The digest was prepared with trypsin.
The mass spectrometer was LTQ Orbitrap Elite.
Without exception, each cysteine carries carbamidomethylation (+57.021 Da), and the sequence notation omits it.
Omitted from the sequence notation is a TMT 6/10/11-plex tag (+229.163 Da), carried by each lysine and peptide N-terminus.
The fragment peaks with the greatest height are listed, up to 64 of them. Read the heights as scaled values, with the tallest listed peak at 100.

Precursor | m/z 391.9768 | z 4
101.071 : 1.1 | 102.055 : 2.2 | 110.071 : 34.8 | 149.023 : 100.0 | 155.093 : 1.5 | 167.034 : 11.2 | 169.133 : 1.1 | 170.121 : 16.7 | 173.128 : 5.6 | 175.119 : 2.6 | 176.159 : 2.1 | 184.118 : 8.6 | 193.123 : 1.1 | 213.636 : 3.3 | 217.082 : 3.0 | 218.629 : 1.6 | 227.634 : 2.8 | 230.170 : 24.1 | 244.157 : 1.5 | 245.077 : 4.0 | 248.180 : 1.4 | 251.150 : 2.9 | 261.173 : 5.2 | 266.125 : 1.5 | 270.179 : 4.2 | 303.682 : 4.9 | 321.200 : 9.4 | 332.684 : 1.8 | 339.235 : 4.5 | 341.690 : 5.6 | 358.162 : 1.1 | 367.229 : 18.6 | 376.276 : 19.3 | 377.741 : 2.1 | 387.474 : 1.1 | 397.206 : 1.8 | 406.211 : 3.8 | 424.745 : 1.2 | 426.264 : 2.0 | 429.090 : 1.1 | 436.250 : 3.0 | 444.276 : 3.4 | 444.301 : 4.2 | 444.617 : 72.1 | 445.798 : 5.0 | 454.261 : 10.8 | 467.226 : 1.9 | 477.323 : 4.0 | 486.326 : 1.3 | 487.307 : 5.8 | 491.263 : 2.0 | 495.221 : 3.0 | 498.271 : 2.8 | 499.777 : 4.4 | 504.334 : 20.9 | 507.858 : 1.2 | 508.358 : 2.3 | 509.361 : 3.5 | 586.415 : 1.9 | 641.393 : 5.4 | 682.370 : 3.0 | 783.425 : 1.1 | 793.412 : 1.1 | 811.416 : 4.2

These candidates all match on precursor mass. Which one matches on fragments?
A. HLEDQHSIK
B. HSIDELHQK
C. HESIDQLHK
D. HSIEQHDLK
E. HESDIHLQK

(B)
The b and y ion matches total 4 for A, 15 for B, 7 for C, 7 for D and 8 for E.

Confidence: secure, 99%
Peak identities: imm. H (110.07); cleaved tag (230.17); y2+ (504.33); y1+ (376.28); b1+ (367.23); b2+ (454.26); y3++ (321.20); b1++ (184.12); y2-NH3+ (487.31); b4++ (341.69); y3+ (641.39); a1+ (339.24); y6++ (499.78); b5+ (811.42); b5++ (406.21); int(DELH) (495.22); b2-H2O+ (436.25); b4+ (682.37); b2++ (227.63); imm. E (102.06); y4++ (377.74); a2+ (426.26); y6-NH3++ (491.26); b8+++ (397.21); b4-H2O++ (332.68); b2-H2O++ (218.63); y2-NH3++ (244.16); y2-H2O+ (486.33); a5+ (783.43); p-H2O++++ (387.47); b5-H2O+ (793.41); int(IDE) (358.16); imm. Q (101.07)